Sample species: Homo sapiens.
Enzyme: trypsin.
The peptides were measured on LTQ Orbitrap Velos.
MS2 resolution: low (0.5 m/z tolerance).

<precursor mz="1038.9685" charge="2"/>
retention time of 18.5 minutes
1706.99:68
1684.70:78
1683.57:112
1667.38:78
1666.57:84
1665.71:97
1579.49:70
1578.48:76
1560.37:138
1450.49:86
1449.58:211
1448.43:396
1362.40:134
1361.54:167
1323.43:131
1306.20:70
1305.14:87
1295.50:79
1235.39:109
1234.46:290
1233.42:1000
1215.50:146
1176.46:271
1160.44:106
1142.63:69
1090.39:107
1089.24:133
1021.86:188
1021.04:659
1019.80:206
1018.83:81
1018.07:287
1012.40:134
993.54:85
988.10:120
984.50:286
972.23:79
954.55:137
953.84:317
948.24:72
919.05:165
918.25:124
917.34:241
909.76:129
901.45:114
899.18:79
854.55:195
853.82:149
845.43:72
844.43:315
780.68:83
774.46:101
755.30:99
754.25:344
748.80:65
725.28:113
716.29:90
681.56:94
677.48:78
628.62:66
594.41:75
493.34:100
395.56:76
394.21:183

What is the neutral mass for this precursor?
In daltons, 2075.922, from (m/z − 1.00728) × 2.

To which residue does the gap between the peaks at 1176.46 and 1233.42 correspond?
Delta = 56.96; match: glycine (G) (residue mass 57.02).

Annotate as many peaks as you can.
y3 = 394.21; y4 = 493.34; y5 = 594.41; y6 = 754.25; y7 = 917.34; y9 = 1089.24; y10 = 1176.46; y11 = 1233.42; y12 = 1361.54; y12^2 = 681.56; y13 = 1448.43; y15^2 = 853.82; y17^2 = 953.84; b7 = 716.29; b8 = 844.43; b9 = 901.45; b12 = 1160.44; b13 = 1323.43; b16 = 1683.57; y7-H2O = 899.18; y11-H2O = 1215.50; b12-H2O = 1142.63; b16-H2O = 1665.71; a13 = 1295.50; y6 13C = 755.30; b8 13C = 845.43; y7 13C = 918.25; y9 13C = 1090.39; y11 13C = 1234.46; y12 13C = 1362.40; y13 13C = 1449.58; b16-H2O 13C = 1666.57; b16 13C = 1684.70

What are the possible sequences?
AVAEEESKGSATYC[+57.0215]TVC[+57.0215]SK
Match probability: 99%

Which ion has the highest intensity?
mz=1233.42; ion=y11; description=the last 11 residues (GSATYCTVCSK), charge 1+